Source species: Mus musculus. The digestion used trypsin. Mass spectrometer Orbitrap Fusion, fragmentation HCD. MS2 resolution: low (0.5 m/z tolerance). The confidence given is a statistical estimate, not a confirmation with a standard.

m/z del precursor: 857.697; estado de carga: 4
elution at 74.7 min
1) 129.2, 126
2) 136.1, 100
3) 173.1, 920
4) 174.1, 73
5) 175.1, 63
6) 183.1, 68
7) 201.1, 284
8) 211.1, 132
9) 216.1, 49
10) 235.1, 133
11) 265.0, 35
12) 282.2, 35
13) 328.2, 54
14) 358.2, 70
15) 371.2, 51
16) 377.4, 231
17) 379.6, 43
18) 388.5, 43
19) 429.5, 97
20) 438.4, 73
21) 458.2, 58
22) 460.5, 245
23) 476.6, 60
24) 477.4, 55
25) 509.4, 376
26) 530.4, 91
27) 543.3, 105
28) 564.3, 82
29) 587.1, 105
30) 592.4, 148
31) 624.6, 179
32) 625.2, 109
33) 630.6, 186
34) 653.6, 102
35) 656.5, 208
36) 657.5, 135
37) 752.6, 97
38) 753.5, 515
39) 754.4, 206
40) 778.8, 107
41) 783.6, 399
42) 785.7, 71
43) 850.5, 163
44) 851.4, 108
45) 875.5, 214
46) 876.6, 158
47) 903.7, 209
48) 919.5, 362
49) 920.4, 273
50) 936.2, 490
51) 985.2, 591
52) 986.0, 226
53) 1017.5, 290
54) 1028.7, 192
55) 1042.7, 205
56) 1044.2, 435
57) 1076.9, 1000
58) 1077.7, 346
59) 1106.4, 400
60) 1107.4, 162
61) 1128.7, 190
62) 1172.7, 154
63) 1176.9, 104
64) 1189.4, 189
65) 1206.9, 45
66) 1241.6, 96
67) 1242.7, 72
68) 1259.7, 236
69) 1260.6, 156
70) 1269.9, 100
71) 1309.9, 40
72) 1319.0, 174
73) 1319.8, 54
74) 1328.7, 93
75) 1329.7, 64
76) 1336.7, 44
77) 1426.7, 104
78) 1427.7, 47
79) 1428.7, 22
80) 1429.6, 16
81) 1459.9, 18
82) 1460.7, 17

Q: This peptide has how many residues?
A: It contains 32 residues.

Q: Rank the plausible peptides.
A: TVPLFPHPSVPSLSPTESKPALQPS(ph)PPTSPVR
Chance of being right: 0.98

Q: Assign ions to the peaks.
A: 371.2: y3 | 458.2: y4 | 656.5: y6 | 753.5: y7 | 377.4: y7++ | 920.4: y8 | 1017.5: y9 | 509.4: y9++ | 1426.7: y13 | 985.2: y18++ | 1028.7: y19++ | 1319.0: y25++ | 201.1: b2 | 1172.7: b11 | 587.1: b11++ | 1259.7: b12 | 630.6: b12++ | 1459.9: b14 | 919.5: y9-H3PO4 | 460.5: y9-H3PO4++ | 1328.7: y13-H3PO4 | 1309.9: y25-H2O++ | 183.1: b2-H2O | 173.1: a2 | 530.4: a5 | 936.2: y18-H3PO4++ or y17++ | 1044.2: y29+++ or y30-H3PO4+++ | 1241.6: y11-NH3 or b12-H2O | 1269.9: y25-H3PO4++ or y24++ | 754.4: y7 isotope | 1260.6: b12 isotope | 1427.7: y13 isotope | 1460.7: b14 isotope

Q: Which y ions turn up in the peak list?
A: y3, y4, y6, y7, y8, y9, y13, y18, y19 and y25.